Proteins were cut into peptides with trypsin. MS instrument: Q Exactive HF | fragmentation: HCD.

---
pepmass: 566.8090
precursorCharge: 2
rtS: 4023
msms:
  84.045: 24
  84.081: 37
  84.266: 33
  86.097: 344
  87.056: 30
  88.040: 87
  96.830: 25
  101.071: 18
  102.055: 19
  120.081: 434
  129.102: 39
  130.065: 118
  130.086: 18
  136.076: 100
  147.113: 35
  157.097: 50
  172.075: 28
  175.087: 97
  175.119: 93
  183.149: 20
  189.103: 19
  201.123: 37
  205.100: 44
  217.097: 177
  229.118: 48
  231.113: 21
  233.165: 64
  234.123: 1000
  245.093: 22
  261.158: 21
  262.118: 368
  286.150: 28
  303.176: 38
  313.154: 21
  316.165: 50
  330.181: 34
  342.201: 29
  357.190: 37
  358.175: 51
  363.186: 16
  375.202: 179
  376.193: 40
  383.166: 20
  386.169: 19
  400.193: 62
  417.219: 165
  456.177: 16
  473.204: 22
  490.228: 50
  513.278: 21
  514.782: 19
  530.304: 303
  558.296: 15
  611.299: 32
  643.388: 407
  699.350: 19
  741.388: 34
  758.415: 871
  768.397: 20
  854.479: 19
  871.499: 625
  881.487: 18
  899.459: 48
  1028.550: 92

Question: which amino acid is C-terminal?
Arginine, written R.

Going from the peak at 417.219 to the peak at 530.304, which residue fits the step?
The match is leucine or isoleucine (L/I): gap 113.085, residue mass 113.084.

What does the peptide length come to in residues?
Peptide length = 9 residues.

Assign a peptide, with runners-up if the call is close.
NFIDIINQR
How sure: 99%

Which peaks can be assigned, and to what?
84.05,imm Q-NH3
86.10,imm L/I
87.06,a1
88.04,imm D
101.07,imm Q
120.08,imm F
175.12,y1
201.12,int. ID-CO
229.12,int. ID
233.17,int. FI-CO
234.12,a2
245.09,b2-NH3
261.16,int. FI
262.12,b2
286.15,y2-NH3
303.18,y2
342.20,int. IDI
357.19,b3-H2O
358.18,b3-NH3
375.20,b3
400.19,y3-NH3
417.22,y3
473.20,b4-NH3
490.23,b4
513.28,y4-NH3
530.30,y4
558.30,parent-NH3++
643.39,y5
741.39,y6-NH3
758.42,y6
854.48,y7-NH3
871.50,y7